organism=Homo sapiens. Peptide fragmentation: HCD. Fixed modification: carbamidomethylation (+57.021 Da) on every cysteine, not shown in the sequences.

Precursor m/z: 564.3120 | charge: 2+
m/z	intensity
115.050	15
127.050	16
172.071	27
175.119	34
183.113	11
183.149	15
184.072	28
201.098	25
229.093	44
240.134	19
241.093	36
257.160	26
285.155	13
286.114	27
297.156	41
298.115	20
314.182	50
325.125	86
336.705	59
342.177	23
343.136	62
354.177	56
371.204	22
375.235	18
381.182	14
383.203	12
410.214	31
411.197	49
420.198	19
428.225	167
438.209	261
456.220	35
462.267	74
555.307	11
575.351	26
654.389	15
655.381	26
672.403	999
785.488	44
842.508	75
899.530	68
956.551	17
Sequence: GGGGGGLPISTVR
Match confidence: very high, 99%
Elemental formula: C47H82N16O16
Error: -0.0 ppm
Bonds covered: 10 of 12
Protein: Cyclin-dependent kinase 4 (CDK4, P11802)
Residues: 43-55
Organism: Homo sapiens
Measured neutral mass: 1126.609 Da
Residues whose order the peaks leave open: T11-V12
Marked peaks: 175.119 y1, 375.235 y3, 462.267 y4, 575.351 y5, 672.403 y6, 336.705 y6^2, 785.488 y7, 842.508 y8, 899.530 y9, 956.551 y10, 115.050 b2, 172.071 b3, 229.093 b4, 286.114 b5, 343.136 b6, 456.220 b7, 257.160 y2-NH3, 654.389 y6-H2O, 655.381 y6-NH3, 325.125 b6-H2O, 438.209 b7-H2O, 201.098 a4, 428.225 a7, 555.307 precursor-H2O^2, 285.155 internal GGGL